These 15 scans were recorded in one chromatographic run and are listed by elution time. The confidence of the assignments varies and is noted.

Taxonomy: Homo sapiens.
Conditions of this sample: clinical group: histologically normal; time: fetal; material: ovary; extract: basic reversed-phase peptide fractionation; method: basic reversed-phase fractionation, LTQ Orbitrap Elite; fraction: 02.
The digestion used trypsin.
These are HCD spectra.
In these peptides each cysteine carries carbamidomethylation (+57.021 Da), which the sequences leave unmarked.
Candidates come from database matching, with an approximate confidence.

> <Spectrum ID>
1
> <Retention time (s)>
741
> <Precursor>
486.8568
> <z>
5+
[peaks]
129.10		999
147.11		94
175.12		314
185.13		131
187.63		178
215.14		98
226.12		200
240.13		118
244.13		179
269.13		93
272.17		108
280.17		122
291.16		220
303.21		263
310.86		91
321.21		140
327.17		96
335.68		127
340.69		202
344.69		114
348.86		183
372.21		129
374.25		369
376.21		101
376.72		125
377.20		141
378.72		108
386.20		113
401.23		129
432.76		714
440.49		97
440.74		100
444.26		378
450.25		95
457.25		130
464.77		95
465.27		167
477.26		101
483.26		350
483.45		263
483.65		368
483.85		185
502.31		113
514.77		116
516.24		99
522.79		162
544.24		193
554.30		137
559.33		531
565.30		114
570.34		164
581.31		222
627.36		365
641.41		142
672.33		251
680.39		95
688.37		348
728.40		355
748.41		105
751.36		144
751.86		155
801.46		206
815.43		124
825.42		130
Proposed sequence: EREEKVKETQEDKLEGGAAKR (very strong)
Mods: none
Share of listed intensity explained: 48%
Source protein: Band 4.1-like protein 2 (EPB41L2, O43491)
Order not shown by the fragments: E1-E4, Q10-E11, G17-A18
Fragment assignments: {"175.12": "y1", "187.63": "y3²⁺", "244.13": "int(DK)", "269.13": "b2-NH3", "280.17": "y6²⁺", "303.21": "y2", "335.68": "y7-H2O²⁺", "344.69": "y7²⁺", "348.86": "y10³⁺", "374.25": "y3", "377.20": "b9³⁺", "386.20": "b6²⁺", "401.23": "y8²⁺", "450.25": "b7²⁺", "483.26": "precursor-H2O⁵⁺", "483.45": "precursor-NH3⁵⁺", "483.65": "precursor-NH3⁵⁺ iso1", "483.85": "precursor-NH3⁵⁺ iso2", "502.31": "y5", "514.77": "b8²⁺", "516.24": "a4", "522.79": "y10²⁺", "544.24": "b4", "559.33": "y6", "565.30": "b9²⁺", "672.33": "b5", "688.37": "y7", "751.36": "b12²⁺", "751.86": "b12²⁺ iso1", "801.46": "y8"}

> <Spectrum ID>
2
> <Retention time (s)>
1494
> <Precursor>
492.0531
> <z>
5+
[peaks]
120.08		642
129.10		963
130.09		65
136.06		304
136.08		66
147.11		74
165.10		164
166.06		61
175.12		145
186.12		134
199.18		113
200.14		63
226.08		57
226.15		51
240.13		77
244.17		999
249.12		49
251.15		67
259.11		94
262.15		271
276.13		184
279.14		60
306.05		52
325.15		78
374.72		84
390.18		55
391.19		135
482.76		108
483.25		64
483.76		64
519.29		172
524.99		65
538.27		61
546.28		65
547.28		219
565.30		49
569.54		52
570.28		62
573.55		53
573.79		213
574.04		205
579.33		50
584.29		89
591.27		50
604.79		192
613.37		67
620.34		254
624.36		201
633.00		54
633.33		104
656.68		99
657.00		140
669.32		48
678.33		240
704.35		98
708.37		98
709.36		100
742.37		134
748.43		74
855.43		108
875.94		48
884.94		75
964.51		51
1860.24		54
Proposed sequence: FQNVAKEGVKFDESEKTKESR (very strong)
Mods: none
Share of listed intensity explained: 40%
Source protein: Endoplasmin (HSP90B1, P14625)
Order not shown by the fragments: F1-Q2, E7-V9, S14-E15
Fragment assignments: {"120.08": "immonium F", "175.12": "y1", "259.11": "b2-NH3", "262.15": "y2", "276.13": "b2", "374.72": "y6²⁺", "390.18": "b3", "391.19": "y3", "482.76": "y8²⁺", "519.29": "y4", "538.27": "y9-H2O²⁺", "547.28": "y9²⁺", "570.28": "b15³⁺", "604.79": "y10²⁺", "620.34": "y5", "633.00": "y16³⁺", "633.33": "y16³⁺ iso1", "656.68": "y17³⁺", "669.32": "y11-H2O²⁺", "678.33": "y11²⁺", "742.37": "y12²⁺", "748.43": "y6", "875.94": "y15-H2O²⁺", "884.94": "y15²⁺", "964.51": "y8"}

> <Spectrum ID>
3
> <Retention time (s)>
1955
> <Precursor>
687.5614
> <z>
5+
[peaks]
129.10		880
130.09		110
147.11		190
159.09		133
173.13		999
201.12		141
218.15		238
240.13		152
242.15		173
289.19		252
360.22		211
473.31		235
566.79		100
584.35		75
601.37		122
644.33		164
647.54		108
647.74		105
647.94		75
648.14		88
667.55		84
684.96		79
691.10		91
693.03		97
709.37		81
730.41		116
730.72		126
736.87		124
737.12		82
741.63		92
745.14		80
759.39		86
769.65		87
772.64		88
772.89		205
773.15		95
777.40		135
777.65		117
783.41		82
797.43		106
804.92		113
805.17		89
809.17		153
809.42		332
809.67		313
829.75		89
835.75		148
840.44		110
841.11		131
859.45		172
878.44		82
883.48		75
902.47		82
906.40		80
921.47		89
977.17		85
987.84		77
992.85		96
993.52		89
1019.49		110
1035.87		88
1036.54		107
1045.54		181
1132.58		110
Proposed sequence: TVKEEAEKPEREAKEQHQKLWEEQLAAAK (very strong)
Mods: none
Share of listed intensity explained: 52%
Source protein: Glucosidase 2 subunit beta (PRKCSH, P14314)
Order not shown by the fragments: T1-V2, E5-E15, Q16-K19
Fragment assignments: {"129.10": "y1-H2O", "130.09": "y1-NH3", "147.11": "y1", "159.09": "immonium W", "173.13": "a2", "201.12": "b2", "218.15": "y2", "289.19": "y3", "360.22": "y4", "473.31": "y5", "584.35": "y6-NH3", "601.37": "y6", "647.54": "y27⁵⁺", "647.74": "y27⁵⁺ iso1", "647.94": "y27⁵⁺ iso2", "648.14": "y27⁵⁺ iso3", "730.41": "y7", "759.39": "b19³⁺", "804.92": "b14-NH3²⁺", "840.44": "y14²⁺", "859.45": "y8", "987.84": "b24³⁺", "992.85": "y25³⁺", "1035.87": "y26³⁺", "1045.54": "y9"}

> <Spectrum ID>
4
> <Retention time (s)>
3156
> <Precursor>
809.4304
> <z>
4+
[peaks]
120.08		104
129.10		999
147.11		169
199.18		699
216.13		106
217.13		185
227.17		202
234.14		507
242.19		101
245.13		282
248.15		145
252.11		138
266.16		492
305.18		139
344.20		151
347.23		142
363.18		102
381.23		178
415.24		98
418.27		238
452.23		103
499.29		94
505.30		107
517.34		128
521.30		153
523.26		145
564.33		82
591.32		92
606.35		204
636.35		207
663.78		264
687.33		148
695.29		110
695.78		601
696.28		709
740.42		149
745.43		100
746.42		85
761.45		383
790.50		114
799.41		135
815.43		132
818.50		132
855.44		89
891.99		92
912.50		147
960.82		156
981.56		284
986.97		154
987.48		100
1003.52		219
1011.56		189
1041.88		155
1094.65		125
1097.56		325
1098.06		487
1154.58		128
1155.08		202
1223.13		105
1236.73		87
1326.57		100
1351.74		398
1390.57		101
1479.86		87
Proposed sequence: ILKGQLHHNPGEETRLEMDKFPFVALSK (strong)
Mods: none
Share of listed intensity explained: 45%
Source protein: Alkaline phosphatase, tissue-nonspecific isozyme (ALPL, P05186)
Order not shown by the fragments: G4-H7, P10-L16, E17-F21, P22-F23
Fragment assignments: {"120.08": "immonium F", "129.10": "y1-H2O", "147.11": "y1", "199.18": "a2", "216.13": "y2-H2O", "227.17": "b2", "234.14": "y2", "344.20": "int(PFV)", "347.23": "y3", "381.23": "y7²⁺", "415.24": "int(PFVA)", "418.27": "y4", "517.34": "y5", "521.30": "b9²⁺", "761.45": "y7", "790.50": "b7", "912.50": "b16²⁺", "960.82": "y25³⁺", "1003.52": "y26³⁺", "1097.56": "y19²⁺", "1098.06": "y19²⁺ iso1", "1154.58": "y20²⁺", "1155.08": "b20-H2O²⁺"}
Another precursor seems to contribute: HKDAAIYLVTSLASK, 2+, precursor 808.95. Ions: b2 266.16, y3 305.18, b4 452.23, y5 505.30, b5 523.26, y6 606.35, b6 636.35, b7 799.41, y8 818.50, y9 981.56, b9 1011.56, y10 1094.65, y13 1351.74

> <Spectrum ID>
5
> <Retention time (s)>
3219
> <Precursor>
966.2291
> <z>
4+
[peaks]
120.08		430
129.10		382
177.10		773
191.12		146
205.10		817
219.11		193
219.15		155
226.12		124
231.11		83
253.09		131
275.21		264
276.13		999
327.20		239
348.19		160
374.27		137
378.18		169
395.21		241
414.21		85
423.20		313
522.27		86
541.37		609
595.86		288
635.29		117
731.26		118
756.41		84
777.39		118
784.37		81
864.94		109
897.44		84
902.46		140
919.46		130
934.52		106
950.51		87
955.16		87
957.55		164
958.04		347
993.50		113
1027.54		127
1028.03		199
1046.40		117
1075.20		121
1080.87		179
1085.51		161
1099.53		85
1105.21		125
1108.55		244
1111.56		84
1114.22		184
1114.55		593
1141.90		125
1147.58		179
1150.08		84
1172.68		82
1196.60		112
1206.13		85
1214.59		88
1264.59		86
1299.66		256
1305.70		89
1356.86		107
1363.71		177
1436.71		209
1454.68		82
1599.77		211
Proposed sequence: GFAFVTFDDHDTVDKIVVQKYHTINGHNCEVKK (strong)
Mods: only the fixed ones
Share of listed intensity explained: 59%
Source protein: Heterogeneous nuclear ribonucleoprotein A3 (HNRNPA3, P51991)
Order not shown by the fragments: G1-F2, T6-D11, T12-I16, V17-K20, T23-I24, N25-H27, N28-E30
Fragment assignments: {"120.08": "immonium F", "129.10": "y1-H2O", "177.10": "a2", "191.12": "int(FA-CO)", "205.10": "b2", "219.11": "int(FA)", "253.09": "int(DH)", "275.21": "y2", "276.13": "b3", "327.20": "int(VVQ)", "348.19": "int(FVT)", "374.27": "y3", "395.21": "a4", "423.20": "b4", "522.27": "b5", "777.39": "y6", "897.44": "y30⁴⁺", "919.46": "y15-H2O²⁺", "1027.54": "y17²⁺", "1028.03": "y17²⁺ iso1", "1085.51": "y9", "1114.22": "y28³⁺", "1114.55": "y28³⁺ iso1", "1299.66": "y11", "1305.70": "y22²⁺", "1436.71": "y12", "1599.77": "y13"}

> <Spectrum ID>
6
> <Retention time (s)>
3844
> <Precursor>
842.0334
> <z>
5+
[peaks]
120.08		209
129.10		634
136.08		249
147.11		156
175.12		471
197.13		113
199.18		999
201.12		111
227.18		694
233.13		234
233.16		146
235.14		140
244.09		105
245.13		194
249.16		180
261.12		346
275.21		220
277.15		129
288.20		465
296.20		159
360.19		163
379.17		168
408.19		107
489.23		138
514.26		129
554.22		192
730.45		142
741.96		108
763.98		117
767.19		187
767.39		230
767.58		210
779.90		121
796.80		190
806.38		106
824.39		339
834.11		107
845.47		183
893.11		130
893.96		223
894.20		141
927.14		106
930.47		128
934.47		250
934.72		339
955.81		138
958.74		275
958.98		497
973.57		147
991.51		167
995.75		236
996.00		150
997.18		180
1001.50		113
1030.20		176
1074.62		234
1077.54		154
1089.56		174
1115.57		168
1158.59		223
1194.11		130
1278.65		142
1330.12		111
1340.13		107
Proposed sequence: LIFPYVELDLHSYDLGIENRDATNDQVTKDAAEAIKK with an M+1 precursor (strong)
Mods: none
Share of listed intensity explained: 42%
Source protein: Isocitrate dehydrogenase [NADP] cytoplasmic (IDH1, O75874)
Order not shown by the fragments: P4-L8, D9-L10, S12-D14, G16-N24, D25-V27, A31-I35
Fragment assignments: {"120.08": "immonium F", "129.10": "y1-H2O", "136.08": "immonium Y", "147.11": "y1", "199.18": "a2", "227.18": "b2", "275.21": "y2", "360.19": "int(PYV)", "408.19": "int(FPY)", "489.23": "int(PYVE)", "730.45": "y7", "767.19": "y34⁵⁺", "767.39": "y34⁵⁺ iso1", "767.58": "y34⁵⁺ iso2", "834.11": "y23³⁺", "845.47": "y8", "930.47": "b24³⁺", "955.81": "y26³⁺", "973.57": "y9", "1001.50": "y27³⁺", "1074.62": "y10", "1077.54": "y29³⁺", "1194.11": "y22²⁺", "1278.65": "b22-H2O²⁺"}

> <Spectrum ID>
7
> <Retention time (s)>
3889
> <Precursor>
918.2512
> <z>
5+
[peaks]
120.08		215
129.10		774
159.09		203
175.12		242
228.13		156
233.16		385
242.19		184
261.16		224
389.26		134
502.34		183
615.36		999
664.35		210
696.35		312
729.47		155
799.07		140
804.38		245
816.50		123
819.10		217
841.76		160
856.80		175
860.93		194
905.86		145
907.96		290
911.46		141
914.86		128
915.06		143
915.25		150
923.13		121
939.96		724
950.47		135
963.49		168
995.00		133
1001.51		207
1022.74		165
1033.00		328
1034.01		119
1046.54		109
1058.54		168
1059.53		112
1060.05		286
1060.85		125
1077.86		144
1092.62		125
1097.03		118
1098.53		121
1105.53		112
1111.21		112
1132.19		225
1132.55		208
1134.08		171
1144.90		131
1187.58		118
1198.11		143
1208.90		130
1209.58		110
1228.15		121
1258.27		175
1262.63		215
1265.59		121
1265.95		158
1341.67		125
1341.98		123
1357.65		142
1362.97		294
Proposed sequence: KLFIGGLSFETTDESLRSHFEQWGTLTDCVVM(+15.99)RDPNTKR (very strong)
Mods: oxidation on M32
Share of listed intensity explained: 57%
Order not shown by the fragments: K1-L2, G5-L7, D13-L16, R17-H19, F20-E21, T27-D28, C29-D34, P35-K38
Fragment assignments: {"120.08": "immonium F", "159.09": "immonium W", "175.12": "y1", "228.13": "int(IGG)", "233.16": "int(LF-CO)", "242.19": "b2", "261.16": "int(LF)", "389.26": "b3", "502.34": "b4", "615.36": "y5", "664.35": "y11-CH4SO²⁺", "696.35": "y11²⁺", "729.47": "b7", "799.07": "b21³⁺", "804.38": "y13²⁺", "816.50": "b8", "841.76": "b22³⁺", "860.93": "y14²⁺", "911.46": "y15²⁺", "914.86": "precursor-NH3⁵⁺", "915.06": "precursor-NH3⁵⁺ iso1", "915.25": "precursor-NH3⁵⁺ iso2", "939.96": "y16²⁺", "950.47": "y23³⁺", "1033.00": "y17²⁺", "1060.05": "b19²⁺", "1092.62": "b10", "1097.03": "y18²⁺", "1098.53": "y27³⁺", "1132.19": "y28³⁺", "1198.11": "b21²⁺", "1208.90": "y30³⁺"}

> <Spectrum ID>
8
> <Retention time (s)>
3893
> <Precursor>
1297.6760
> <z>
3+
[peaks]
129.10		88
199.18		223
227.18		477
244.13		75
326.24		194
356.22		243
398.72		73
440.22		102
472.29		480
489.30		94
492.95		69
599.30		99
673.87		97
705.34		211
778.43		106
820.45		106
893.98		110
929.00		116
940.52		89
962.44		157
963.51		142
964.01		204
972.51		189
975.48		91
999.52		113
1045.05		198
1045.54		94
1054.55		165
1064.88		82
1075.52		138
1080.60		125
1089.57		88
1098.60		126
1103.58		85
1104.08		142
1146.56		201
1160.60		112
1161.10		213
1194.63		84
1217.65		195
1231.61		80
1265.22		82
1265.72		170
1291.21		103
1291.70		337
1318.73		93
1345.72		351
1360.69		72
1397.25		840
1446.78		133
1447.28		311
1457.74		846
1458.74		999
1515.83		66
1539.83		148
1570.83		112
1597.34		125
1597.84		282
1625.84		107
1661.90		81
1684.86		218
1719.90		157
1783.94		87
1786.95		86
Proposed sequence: LLVVTDPRADHQPLTEASYVNLPTIALCNTDSPLR with an M+1 precursor (strong)
Mods: only the fixed ones
Share of listed intensity explained: 57%
Order not shown by the fragments: V4-D10, H11-Q12, P13-L14, T15-A17, T24-I25, C28-D31, S32-R35
Fragment assignments: {"199.18": "a2", "227.18": "b2", "326.24": "b3", "440.22": "int(DPRA)", "472.29": "y4", "599.30": "int(PLTEAS)", "705.34": "int(PRADHQ)", "778.43": "b14²⁺", "820.45": "b15-NH3²⁺", "929.00": "b17²⁺", "962.44": "y8", "963.51": "b18-H2O²⁺", "964.01": "b18-NH3²⁺", "972.51": "b18²⁺", "1045.05": "b19-H2O²⁺", "1045.54": "b19-NH3²⁺", "1075.52": "y9", "1080.60": "b10", "1103.58": "b20²⁺", "1104.08": "b20²⁺ iso1", "1146.56": "y10", "1160.60": "b21²⁺", "1161.10": "b21²⁺ iso1", "1345.72": "b12", "1360.69": "y12", "1457.74": "y13", "1458.74": "y13 iso1", "1570.83": "y14", "1684.86": "y15", "1783.94": "y16"}

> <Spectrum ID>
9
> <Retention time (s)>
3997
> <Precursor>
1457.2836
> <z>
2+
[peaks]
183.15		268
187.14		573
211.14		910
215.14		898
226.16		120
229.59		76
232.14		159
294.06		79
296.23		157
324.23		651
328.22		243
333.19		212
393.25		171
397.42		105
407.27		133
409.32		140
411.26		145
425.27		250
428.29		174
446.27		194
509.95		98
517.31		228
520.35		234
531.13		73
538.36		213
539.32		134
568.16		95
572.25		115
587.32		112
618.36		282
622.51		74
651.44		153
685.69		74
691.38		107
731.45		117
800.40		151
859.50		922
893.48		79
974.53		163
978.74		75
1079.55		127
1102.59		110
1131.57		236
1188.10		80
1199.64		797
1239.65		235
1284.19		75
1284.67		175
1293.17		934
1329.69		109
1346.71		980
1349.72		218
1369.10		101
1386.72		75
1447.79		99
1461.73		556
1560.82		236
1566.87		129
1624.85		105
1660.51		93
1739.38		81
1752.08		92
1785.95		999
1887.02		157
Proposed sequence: TIIPLISQCTPKVDFPQDQLTALTGR with an M+1 precursor (strong)
Mods: only the fixed ones
Share of listed intensity explained: 84%
Source protein: Malate dehydrogenase, mitochondrial (MDH2, P40926)
Order not shown by the fragments: T1-I2, S7-C9, P11-K12, G25-R26
Fragment assignments: {"183.15": "int(IP-CO)", "187.14": "a2", "211.14": "int(IP)", "215.14": "b2", "226.16": "int(PK)", "232.14": "y2", "324.23": "int(IIP)", "328.22": "b3", "333.19": "y3", "407.27": "b4-H2O", "411.26": "int(PLIS)", "425.27": "b4", "446.27": "y4", "517.31": "y5", "520.35": "b5-H2O", "538.36": "b5", "539.32": "int(PLISQ)", "587.32": "int(PKVDF)", "618.36": "y6", "651.44": "b6", "731.45": "y7", "859.50": "y8", "893.48": "y16²⁺", "974.53": "y9", "1079.55": "y19-NH3²⁺", "1102.59": "y10", "1131.57": "y20²⁺", "1188.10": "y21²⁺", "1199.64": "y11", "1284.19": "y23-H2O²⁺", "1284.67": "y23-NH3²⁺", "1293.17": "y23²⁺", "1329.69": "y12-NH3", "1346.71": "y12", "1349.72": "y24²⁺", "1447.79": "precursor-H2O²⁺", "1461.73": "y13", "1560.82": "y14", "1566.87": "b14", "1785.95": "y16", "1887.02": "y17"}

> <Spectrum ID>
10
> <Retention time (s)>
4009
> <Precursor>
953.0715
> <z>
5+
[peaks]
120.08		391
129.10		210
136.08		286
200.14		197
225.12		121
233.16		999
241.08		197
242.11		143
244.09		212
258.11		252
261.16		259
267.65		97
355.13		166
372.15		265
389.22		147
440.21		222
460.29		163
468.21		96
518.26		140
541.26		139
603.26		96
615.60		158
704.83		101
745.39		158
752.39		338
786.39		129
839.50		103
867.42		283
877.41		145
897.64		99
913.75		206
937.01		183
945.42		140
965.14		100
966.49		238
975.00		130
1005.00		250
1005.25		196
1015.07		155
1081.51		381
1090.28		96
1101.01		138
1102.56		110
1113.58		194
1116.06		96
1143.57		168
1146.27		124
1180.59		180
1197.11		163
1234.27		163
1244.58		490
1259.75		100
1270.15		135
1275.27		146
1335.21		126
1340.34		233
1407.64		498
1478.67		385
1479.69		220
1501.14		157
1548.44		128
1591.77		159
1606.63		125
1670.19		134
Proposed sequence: FIQENIFGICPHMTEDNKDLIQGKDLLIAYYDVDYEKNAK (strong)
Mods: only the fixed ones
Share of listed intensity explained: 54%
Source protein: Protein disulfide-isomerase A3 (PDIA3, P30101)
Order not shown by the fragments: F1-I2, N5-I6, F7-C10, P11-H12, M13-L27, Y35-E36, K37-K40
Fragment assignments: {"120.08": "immonium F", "129.10": "y1-H2O", "136.08": "immonium Y", "200.14": "y2-H2O", "233.16": "a2", "244.09": "int(EN)", "258.11": "int(QE)", "261.16": "b2", "372.15": "int(QEN)", "389.22": "b3", "460.29": "y4", "518.26": "b4", "541.26": "y9²⁺", "745.39": "b6", "752.39": "y6", "867.42": "y7", "966.49": "y8", "1081.51": "y9", "1102.56": "y28³⁺", "1180.59": "y30³⁺", "1244.58": "y10", "1407.64": "y11", "1478.67": "y12", "1591.77": "y13"}

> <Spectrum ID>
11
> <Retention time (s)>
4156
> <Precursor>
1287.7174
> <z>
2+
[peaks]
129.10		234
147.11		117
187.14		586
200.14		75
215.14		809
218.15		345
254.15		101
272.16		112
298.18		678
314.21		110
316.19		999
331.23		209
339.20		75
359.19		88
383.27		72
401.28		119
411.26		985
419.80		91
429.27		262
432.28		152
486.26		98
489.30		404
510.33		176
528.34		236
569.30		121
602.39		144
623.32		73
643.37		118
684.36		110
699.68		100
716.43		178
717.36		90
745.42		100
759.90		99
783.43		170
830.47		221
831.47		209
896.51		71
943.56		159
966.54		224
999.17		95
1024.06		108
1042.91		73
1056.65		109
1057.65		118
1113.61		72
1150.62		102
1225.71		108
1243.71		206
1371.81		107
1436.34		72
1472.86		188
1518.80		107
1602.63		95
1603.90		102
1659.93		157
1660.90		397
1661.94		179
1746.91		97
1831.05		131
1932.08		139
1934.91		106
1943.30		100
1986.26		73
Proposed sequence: TLTLVDTGIGMTKADLINNLGTIAK with an M+1 precursor (strong)
Mods: none
Share of listed intensity explained: 66%
Order not shown by the fragments: T1-L2, T7-I9, G10-D15
Fragment assignments: {"129.10": "y1-H2O", "147.11": "y1", "187.14": "a2", "200.14": "y2-H2O", "215.14": "b2", "218.15": "y2", "254.15": "int(TGI-H2O)", "272.16": "int(TGI)", "298.18": "b3-H2O", "314.21": "y3-NH3", "316.19": "b3", "331.23": "y3", "401.28": "a4", "411.26": "b4-H2O", "429.27": "b4", "432.28": "y4", "489.30": "y5", "510.33": "b5-H2O", "528.34": "b5", "602.39": "y6", "643.37": "b6", "716.43": "y7", "783.43": "b8-H2O", "830.47": "y8", "896.51": "b9-H2O", "943.56": "y9", "1056.65": "y10", "1057.65": "y10 iso1", "1659.93": "y16"}

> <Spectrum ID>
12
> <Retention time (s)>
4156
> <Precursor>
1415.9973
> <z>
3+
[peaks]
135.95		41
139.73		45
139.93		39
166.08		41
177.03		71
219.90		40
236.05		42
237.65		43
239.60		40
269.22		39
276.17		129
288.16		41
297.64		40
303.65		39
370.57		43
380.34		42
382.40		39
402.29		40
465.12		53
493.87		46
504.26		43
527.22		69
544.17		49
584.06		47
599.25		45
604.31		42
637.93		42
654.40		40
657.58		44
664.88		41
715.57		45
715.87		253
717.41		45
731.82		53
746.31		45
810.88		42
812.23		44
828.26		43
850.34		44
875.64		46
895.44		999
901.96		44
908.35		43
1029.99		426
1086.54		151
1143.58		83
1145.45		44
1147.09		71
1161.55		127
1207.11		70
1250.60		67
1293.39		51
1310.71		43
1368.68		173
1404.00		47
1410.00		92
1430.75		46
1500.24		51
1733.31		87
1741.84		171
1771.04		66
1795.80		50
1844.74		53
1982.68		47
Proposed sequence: SNTGGQAFPQCVFDHWQILPGDPFDNSSRPSQVVAETR with an M+1 precursor (weak) / SN(+0.98)TGGQAFPQCVFDHWQILPGDPFDNSSRPSQVVAETR (very weak) / SNTGGQ(+0.98)AFPQCVFDHWQILPGDPFDNSSRPSQVVAETR (very weak)
Fragment assignments (first sequence): {"276.17": "y2", "527.22": "b6-H2O", "599.25": "b7-NH3", "715.87": "y13²⁺", "746.31": "b8-NH3", "895.44": "y16²⁺", "1029.99": "y19²⁺", "1086.54": "y20²⁺", "1207.11": "y22²⁺", "1368.68": "y24²⁺", "1410.00": "precursor-NH3³⁺", "1430.75": "y13", "1733.31": "y30-NH3²⁺", "1741.84": "y30²⁺"}

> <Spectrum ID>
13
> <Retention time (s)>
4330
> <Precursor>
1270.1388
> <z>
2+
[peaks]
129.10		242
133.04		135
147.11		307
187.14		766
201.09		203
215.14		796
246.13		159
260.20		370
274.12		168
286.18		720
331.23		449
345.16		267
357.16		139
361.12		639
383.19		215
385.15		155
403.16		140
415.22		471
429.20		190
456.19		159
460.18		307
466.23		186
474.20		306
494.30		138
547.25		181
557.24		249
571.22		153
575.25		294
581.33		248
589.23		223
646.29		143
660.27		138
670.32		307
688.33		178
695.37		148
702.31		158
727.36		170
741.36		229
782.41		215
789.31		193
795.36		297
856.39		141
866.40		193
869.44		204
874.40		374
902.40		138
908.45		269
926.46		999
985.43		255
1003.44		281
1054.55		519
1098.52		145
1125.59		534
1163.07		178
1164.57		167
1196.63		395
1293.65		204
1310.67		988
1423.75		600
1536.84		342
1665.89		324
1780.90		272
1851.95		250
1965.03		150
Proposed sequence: TIAECLADELINAAKGSSNSYAIK (very strong)
Mods: only the fixed ones
Share of listed intensity explained: 86%
Source protein: Small ribosomal subunit protein uS7 (RPS5, P46782)
Order not shown by the fragments: T1-I2
Fragment assignments: {"129.10": "y1-H2O", "133.04": "immonium C(cam)", "147.11": "y1", "187.14": "a2", "201.09": "int(AE)", "215.14": "b2", "246.13": "int(CL-CO)", "260.20": "y2", "274.12": "int(CL)", "286.18": "b3", "331.23": "y3", "345.16": "int(CLA)", "361.12": "int(AEC)", "385.15": "int(ECL-H2O)", "403.16": "int(ECL)", "415.22": "b4", "429.20": "int(LADE)", "460.18": "int(CLAD)", "474.20": "int(IAEC)", "494.30": "y4", "547.25": "a5", "557.24": "b5-H2O", "575.25": "b5", "581.33": "y5", "670.32": "b6-H2O", "688.33": "b6", "695.37": "y6", "741.36": "b7-H2O", "782.41": "y7", "856.39": "b8-H2O", "869.44": "y8", "874.40": "b8", "908.45": "y9-H2O", "926.46": "y9", "985.43": "b9-H2O", "1003.44": "b9", "1054.55": "y10", "1098.52": "b10-H2O", "1125.59": "y11", "1163.07": "y22²⁺", "1196.63": "y12", "1293.65": "y13-NH3", "1310.67": "y13", "1423.75": "y14", "1536.84": "y15", "1665.89": "y16", "1780.90": "y17", "1851.95": "y18", "1965.03": "y19"}

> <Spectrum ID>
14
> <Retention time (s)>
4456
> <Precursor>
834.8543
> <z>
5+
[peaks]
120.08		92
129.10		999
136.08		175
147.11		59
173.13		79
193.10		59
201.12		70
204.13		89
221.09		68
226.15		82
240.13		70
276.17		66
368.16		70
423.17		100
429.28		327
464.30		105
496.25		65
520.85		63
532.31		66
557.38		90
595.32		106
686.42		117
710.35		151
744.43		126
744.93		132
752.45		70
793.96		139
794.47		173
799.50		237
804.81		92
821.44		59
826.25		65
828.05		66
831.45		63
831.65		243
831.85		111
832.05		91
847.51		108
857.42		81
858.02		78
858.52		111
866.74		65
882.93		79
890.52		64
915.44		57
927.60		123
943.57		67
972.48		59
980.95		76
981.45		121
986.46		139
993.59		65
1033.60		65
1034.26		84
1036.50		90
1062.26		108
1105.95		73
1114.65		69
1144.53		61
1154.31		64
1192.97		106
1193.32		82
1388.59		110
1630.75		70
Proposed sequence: KFGYVDFESAEDLEKALELTGLKVFGNEIKLEKPKGK (very strong)
Mods: none
Share of listed intensity explained: 78%
Source protein: Nucleolin (NCL, P19338)
Order not shown by the fragments: K1-F2, G3-Y4, S9-A10, E11-D12, T20-L22, F25-E28, P34-K35
Fragment assignments: {"120.08": "immonium F", "129.10": "y1-H2O", "136.08": "immonium Y", "147.11": "y1", "193.10": "int(GY-CO)", "204.13": "y2", "221.09": "int(GY)", "226.15": "int(KP)", "276.17": "b2", "368.16": "int(FGY)", "429.28": "y4", "464.30": "y8²⁺", "496.25": "b4", "520.85": "y9²⁺", "557.38": "y5", "595.32": "b5", "686.42": "y6", "710.35": "b6", "744.43": "y13²⁺", "744.93": "y13²⁺ iso1", "793.96": "y14²⁺", "794.47": "y14²⁺ iso1", "799.50": "y7", "804.81": "y22³⁺", "831.45": "precursor-NH3⁵⁺", "831.65": "precursor-NH3⁵⁺ iso1", "831.85": "precursor-NH3⁵⁺ iso2", "832.05": "precursor-NH3⁵⁺ iso3", "847.51": "y23³⁺", "857.42": "b7", "858.02": "y15²⁺", "858.52": "y15²⁺ iso1", "890.52": "y24³⁺", "915.44": "b16²⁺", "927.60": "y8", "986.46": "b8", "993.59": "y18²⁺", "1036.50": "b18²⁺", "1062.26": "y29³⁺", "1114.65": "y20²⁺", "1144.53": "b10", "1154.31": "y31³⁺", "1388.59": "b12"}

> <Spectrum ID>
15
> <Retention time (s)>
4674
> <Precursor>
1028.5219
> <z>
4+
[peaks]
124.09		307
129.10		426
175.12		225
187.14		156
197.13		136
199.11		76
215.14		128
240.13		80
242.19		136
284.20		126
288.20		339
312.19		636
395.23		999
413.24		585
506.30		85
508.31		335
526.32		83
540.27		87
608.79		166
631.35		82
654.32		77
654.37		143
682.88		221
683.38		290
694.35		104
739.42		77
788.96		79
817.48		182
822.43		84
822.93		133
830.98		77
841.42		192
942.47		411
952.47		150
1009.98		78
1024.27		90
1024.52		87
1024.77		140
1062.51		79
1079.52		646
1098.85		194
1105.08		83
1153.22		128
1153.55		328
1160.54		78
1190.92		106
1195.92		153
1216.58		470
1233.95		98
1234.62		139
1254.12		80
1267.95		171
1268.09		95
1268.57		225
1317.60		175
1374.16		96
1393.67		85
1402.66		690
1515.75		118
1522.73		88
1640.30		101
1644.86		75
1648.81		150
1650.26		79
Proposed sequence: (+42.01)-GILTLKYPIEHGIVTNWDDMEKIWHHTFYNELR (very strong)
Mods: acetylation on the N-terminus
Share of listed intensity explained: 50%
Order not shown by the fragments: G1-H11, T15-N16, W17-D18, M20-E21, Y29-E31
Fragment assignments: {"175.12": "y1", "187.14": "int(LT-CO)", "197.13": "int(LT-H2O)", "215.14": "int(LT)", "242.19": "int(LK)", "288.20": "y2", "506.30": "int(TLKY)", "540.27": "y8²⁺", "608.79": "y9²⁺", "654.37": "b11²⁺", "682.88": "b12²⁺", "683.38": "b12²⁺ iso1", "694.35": "y5", "739.42": "b13²⁺", "788.96": "b14²⁺", "822.43": "y12²⁺", "822.93": "y12²⁺ iso1", "841.42": "y6", "942.47": "y7", "952.47": "y14²⁺", "1009.98": "y15²⁺", "1024.27": "precursor-NH3⁴⁺", "1024.52": "precursor-NH3⁴⁺ iso1", "1024.77": "precursor-NH3⁴⁺ iso2", "1079.52": "y8", "1160.54": "y17²⁺", "1216.58": "y9", "1234.62": "b21²⁺", "1268.09": "y19²⁺", "1317.60": "y20²⁺", "1374.16": "y21²⁺", "1393.67": "y22-H2O²⁺", "1402.66": "y10", "1515.75": "y11"}